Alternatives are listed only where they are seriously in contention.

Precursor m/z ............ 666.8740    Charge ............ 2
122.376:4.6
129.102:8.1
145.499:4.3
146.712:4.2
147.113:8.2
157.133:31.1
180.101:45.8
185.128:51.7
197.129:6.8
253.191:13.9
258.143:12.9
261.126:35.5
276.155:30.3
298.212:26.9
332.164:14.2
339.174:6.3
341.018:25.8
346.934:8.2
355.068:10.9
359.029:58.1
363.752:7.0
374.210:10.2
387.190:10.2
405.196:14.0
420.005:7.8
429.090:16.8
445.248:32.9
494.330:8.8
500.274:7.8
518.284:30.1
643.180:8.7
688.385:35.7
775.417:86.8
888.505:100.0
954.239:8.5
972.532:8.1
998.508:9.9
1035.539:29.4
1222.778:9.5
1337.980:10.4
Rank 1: LALM[Oxidation]LSGLIEEK
P(correct): 99%
Error: -2.7 ppm | Share of listed intensity explained: 68% | Bond coverage: 9 of 11 | Protein: Melanoma inhibitory activity protein 2 (MIA2, Q96PC5) | Protein's organism: Homo sapiens
Peak annotations:
| m/z | ion |
|---|---|
| 888.505 | y8 |
| 775.417 | y7 |
| 185.128 | b2 |
| 688.385 | y6 |
| 261.126 | int LM[Oxidation] |
| 445.248 | b4 |
| 157.133 | a2 |
| 276.155 | y2 |
| 518.284 | y4 |
| 1035.539 | y9 |
| 298.212 | b3 |
| 332.164 | int ALM[Oxidation] |
| 405.196 | y3 |
| 258.143 | y2-H2O |
| 374.210 | int LM[Oxidation]L |
| 387.190 | y3-H2O |
| 494.330 | b5-CH4SO |
| 147.113 | y1 |
| 129.102 | y1-H2O |
| 500.274 | y4-H2O |

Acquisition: Sample source (organism): Homo sapiens. Digestion of the proteins employed trypsin. Which fragmentation method? HCD.